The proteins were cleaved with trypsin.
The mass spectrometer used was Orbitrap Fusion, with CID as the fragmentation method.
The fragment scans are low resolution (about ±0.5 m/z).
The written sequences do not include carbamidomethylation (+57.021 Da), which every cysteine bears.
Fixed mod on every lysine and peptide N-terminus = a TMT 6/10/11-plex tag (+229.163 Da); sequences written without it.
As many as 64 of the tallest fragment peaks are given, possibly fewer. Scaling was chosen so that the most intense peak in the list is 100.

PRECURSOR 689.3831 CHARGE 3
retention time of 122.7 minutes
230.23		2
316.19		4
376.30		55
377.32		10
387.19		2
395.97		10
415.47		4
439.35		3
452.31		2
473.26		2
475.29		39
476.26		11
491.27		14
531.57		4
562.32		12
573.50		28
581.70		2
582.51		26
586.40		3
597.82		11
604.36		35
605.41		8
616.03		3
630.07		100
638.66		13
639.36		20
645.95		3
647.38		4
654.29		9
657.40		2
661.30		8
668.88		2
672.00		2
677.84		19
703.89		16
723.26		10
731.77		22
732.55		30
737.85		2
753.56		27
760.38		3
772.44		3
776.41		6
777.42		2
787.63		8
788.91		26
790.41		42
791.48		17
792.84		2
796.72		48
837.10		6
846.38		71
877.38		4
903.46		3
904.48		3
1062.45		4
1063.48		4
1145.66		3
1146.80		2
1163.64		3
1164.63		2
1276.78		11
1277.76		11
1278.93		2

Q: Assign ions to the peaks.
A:
376.30 → y1 +K
475.29 → y2 +V
604.36 → y3 +E
790.41 → y4 +W
395.97 → y4(2+)
903.46 → y5 +L
452.31 → y5(2+)
645.95 → y9(2+)
760.38 → y11(2+) +VE
647.38 → b4
776.41 → b5 +E
877.38 → b6 +T
1062.45 → b8 +GQ
1163.64 → b9 +T
582.51 → b9(2+)
1276.78 → b10 +L
638.66 → b10(2+)
731.77 → b11(2+) +W
796.72 → b12(2+) +E
846.38 → b13(2+) +V
772.44 → y4-H2O
573.50 → b9-H2O(2+)
630.07 → b10-H2O(2+)
787.63 → b12-H2O(2+)
837.10 → b13-H2O(2+)
377.32 → y1 M+1
476.26 → y2 M+1
605.41 → y3 M+1
777.42 → b5 M+1
791.48 → y4 M+1
1164.63 → b9 M+1
1277.76 → b10 M+1

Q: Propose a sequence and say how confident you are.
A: GFNVETGQTLWEVK
Probability: 99%